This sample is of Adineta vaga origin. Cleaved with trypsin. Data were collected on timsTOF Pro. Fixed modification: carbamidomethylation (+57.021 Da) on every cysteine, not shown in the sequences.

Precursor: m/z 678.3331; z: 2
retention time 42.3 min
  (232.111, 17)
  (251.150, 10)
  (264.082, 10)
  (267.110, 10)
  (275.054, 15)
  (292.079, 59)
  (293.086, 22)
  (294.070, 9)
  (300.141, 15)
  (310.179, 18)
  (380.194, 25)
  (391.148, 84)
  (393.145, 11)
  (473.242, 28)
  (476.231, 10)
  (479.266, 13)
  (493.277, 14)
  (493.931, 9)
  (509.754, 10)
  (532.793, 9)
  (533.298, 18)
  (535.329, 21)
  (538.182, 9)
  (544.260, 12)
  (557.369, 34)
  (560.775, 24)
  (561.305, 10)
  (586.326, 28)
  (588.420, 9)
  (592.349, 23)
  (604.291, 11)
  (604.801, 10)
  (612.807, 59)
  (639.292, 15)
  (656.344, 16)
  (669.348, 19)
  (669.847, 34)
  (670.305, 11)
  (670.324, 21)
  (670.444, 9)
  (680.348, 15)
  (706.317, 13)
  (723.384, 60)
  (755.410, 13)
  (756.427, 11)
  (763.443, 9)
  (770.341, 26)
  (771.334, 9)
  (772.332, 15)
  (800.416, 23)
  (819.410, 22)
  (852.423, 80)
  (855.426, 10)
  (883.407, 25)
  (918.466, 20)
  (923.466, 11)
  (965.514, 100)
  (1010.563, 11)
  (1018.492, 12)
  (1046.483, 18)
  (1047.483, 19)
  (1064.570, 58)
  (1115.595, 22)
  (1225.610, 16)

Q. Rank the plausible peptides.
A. MCVIEHLYYK
Conf.: very high
Lower-ranked matches: -

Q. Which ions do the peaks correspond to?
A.
ion	m/z
y2	310.18
y3	473.24
y4	586.33
y5	723.38
y6	852.42
y7	965.51
y8	1064.57
y8(2+)	532.79
y9(2+)	612.81
b2	292.08
b3	391.15
b6	770.34
b7	883.41
b8	1046.48
y9-NH3(2+)	604.29
a2	264.08
a7	855.43
a8	1018.49
internal HL	251.15
internal EH	267.11
internal IEH	380.19
internal VIEH	479.27
internal IEHL	493.28
b8 iso1	1047.48